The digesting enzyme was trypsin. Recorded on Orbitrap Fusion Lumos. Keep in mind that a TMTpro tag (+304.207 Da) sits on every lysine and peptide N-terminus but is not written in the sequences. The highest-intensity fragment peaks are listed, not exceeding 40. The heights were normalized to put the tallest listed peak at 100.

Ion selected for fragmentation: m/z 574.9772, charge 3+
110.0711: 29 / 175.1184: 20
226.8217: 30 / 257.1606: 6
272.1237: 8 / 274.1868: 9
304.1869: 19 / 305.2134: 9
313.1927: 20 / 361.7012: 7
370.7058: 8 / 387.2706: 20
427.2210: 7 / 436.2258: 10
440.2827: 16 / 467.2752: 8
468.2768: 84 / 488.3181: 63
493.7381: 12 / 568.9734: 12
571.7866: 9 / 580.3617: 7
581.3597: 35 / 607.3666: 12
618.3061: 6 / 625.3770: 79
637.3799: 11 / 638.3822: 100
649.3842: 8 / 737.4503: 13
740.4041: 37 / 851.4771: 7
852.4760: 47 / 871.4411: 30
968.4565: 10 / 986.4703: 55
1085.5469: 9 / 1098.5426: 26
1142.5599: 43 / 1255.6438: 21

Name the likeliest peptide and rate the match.
  YIGVDMDHTLVR (confidence 99%)

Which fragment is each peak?
110.07 immonium H; 175.12 y1; 257.16 y2-NH3; 272.12 int GVD; 274.19 y2; 304.19 y5-H2O(2+); 305.21 intact tag; 313.19 y5(2+); 361.70 y6-H2O(2+); 370.71 y6(2+); 387.27 y3; 427.22 y7-H2O(2+); 436.23 y7(2+); 440.28 a1; 468.28 b1; 488.32 y4; 493.74 y8(2+); 568.97 precursor-H2O(3+); 571.79 y10(2+); 581.36 b2; 607.37 y5-H2O; 618.31 b8(2+); 625.38 y5; 638.38 b3; 737.45 b4; 740.40 y6; 852.48 b5; 871.44 y7; 968.46 y8-H2O; 986.47 y8; 1085.55 y9; 1098.54 b7; 1142.56 y10; 1255.64 y11

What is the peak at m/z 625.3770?
m/z 625.3770, ion y5, the last 5 residues (HTLVR), charge 1+.

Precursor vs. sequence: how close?
Calc. m/z 574.9771, error +0.1 ppm.

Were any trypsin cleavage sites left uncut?
None were missed.